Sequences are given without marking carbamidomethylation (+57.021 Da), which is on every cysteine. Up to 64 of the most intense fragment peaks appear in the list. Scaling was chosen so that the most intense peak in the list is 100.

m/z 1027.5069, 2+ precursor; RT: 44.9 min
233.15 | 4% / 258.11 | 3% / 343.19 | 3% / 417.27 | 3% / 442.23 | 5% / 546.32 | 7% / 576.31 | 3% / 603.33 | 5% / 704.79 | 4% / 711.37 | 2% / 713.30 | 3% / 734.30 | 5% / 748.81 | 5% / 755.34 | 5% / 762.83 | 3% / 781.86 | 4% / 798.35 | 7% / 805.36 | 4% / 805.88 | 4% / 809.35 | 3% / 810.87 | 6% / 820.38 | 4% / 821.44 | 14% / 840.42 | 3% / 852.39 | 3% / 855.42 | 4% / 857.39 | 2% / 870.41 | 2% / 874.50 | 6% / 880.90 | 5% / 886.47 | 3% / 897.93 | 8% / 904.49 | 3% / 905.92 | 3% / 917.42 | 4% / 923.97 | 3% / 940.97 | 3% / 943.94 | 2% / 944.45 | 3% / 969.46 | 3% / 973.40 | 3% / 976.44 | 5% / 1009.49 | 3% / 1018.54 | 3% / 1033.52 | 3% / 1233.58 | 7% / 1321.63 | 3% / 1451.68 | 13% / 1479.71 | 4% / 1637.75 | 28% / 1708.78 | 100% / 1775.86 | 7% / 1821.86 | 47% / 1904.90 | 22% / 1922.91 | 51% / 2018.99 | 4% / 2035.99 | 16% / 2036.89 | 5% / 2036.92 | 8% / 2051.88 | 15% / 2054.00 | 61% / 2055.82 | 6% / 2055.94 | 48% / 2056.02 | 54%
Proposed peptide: IVTFDGDREEAFAGEAITL 90%
Mods: none; Calculated monoisotopic mass: 2053.0004 Da; Explained intensity: 55%; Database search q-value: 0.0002; Protein: Sulfate adenylyltransferase subunit 1 (cysN, Q8X7X7); Protein positions: 292-310; Protein's organism: Escherichia coli; Stretches of unproven order: I1-D5, G6-A11, F12-A13
What each peak is: 233.15 -> y2, 258.11 -> int. AGE, 417.27 -> y4, 546.32 -> y5, 576.31 -> b5, 603.33 -> y6, 810.87 -> b15-NH3++, 821.44 -> y8, 1233.58 -> b11, 1451.68 -> b13, 1637.75 -> b15, 1708.78 -> b16, 1821.86 -> b17, 1904.90 -> b18-H2O, 1922.91 -> b18, 2054.00 -> parent

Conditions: The study's record names Saccharomyces cerevisiae and Escherichia coli str. K-12 substr. W3110. Experimental condition: extract: newly synthesised protein eluate (amino acid-blocked streptavidin beads). The sample was digested using trypsin. Acquisition instrument: Bruker Daltonics timsTOF series.